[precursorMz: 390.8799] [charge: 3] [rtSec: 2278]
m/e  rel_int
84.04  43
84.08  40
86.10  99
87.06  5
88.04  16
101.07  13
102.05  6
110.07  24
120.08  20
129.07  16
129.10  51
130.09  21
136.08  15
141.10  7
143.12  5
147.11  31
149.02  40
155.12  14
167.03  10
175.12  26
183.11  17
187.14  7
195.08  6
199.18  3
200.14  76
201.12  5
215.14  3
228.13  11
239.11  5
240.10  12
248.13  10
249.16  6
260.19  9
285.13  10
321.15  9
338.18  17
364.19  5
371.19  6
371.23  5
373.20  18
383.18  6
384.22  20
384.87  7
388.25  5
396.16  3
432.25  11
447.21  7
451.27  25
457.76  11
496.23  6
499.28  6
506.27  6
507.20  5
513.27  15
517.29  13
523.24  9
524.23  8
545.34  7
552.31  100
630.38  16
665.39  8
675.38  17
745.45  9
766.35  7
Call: QQFHLEQLK [very high, 99%]
Chemical formula: C53H83N15O15; Calculated mass: 1169.6193 Da; Precursor error: -1.2 ppm; Matched intensity: 48%; Cleavages seen: 7 of 8; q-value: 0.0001; From protein: SWI/SNF complex subunit SMARCC2 (A0A7M7H7W5); Position in protein: 998-1006; Protein's organism: Nasonia vitripennis
Marked peaks: {"84.04": "imm(E-H2O)", "84.08": "imm(K-NH3)", "86.10": "imm(L/I)", "101.07": "a_1", "102.05": "imm(E)", "110.07": "imm(H)", "120.08": "imm(F)", "129.10": "y_1-H2O", "130.09": "y_1-NH3", "147.11": "y_1", "239.11": "b_2-H2O", "240.10": "b_2-NH3", "260.19": "y_2", "371.19": "LEQ internal", "371.23": "y_3-NH3", "383.18": "b_6-H2O 2+", "384.22": "y_6 2+", "384.87": "parent-H2O 3+", "388.25": "y_3", "447.21": "b_7-H2O 2+", "457.76": "y_7 2+", "513.27": "y_8-NH3 2+", "517.29": "y_4", "523.24": "b_4-H2O", "524.23": "b_4-NH3", "630.38": "y_5", "766.35": "b_6-NH3"}

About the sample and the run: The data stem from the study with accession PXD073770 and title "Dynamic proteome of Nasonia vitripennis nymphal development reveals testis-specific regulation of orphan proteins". The sample was prepared from Nasonia vitripennis. Protein cleavage by trypsin. MS used: Q Exactive HF.